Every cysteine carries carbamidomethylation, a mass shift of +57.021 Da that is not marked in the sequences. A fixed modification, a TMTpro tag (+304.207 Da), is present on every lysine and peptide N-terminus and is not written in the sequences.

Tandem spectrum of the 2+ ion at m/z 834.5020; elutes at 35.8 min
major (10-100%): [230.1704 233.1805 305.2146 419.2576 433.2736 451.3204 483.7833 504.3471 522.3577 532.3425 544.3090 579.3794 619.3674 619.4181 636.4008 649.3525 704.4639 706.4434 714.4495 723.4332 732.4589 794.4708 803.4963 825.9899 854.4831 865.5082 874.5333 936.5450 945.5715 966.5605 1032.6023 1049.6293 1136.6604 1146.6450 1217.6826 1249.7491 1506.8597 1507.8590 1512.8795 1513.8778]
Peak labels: 419.2576 b1, 451.3204 y1, 803.4963 b5, 723.4332 y5, 874.5333 b6, 532.3425 b2, 732.4589 b4, 794.4708 y6, 865.5082 y7, 936.5450 y8, 636.4008 y4, 945.5715 b7, 1136.6604 y10, 305.2146 tag ion, 504.3471 a2, 579.3794 y3, 522.3577 y2, 1049.6293 y9, 1032.6023 b8, 714.4495 b4-H2O, 704.4639 a4, 1217.6826 b11, 825.9899 precursor-NH3^2, 1146.6450 b10, 1249.7491 y11
Matches: {"NISLAAASGGAK": "confident, 99%"}
Chemical formula: C60[13C]14H128N16[15N]4O22 | Calculated monoisotopic mass: 1666.9863 Da | Precursor error: +1.9 ppm | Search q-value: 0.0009 | Peptide ends: one end was not made by the enzyme

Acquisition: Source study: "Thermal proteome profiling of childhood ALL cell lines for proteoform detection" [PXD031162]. The material is from Homo sapiens. Sample details: material: cells; health: childhood B cell precursor acute lymphoblastic leukemia; extract: soluble protein after heat treatment; fraction: 57. Proteolytic enzyme: trypsin. Acquisition details: instrument Q Exactive HF, fragmentation HCD.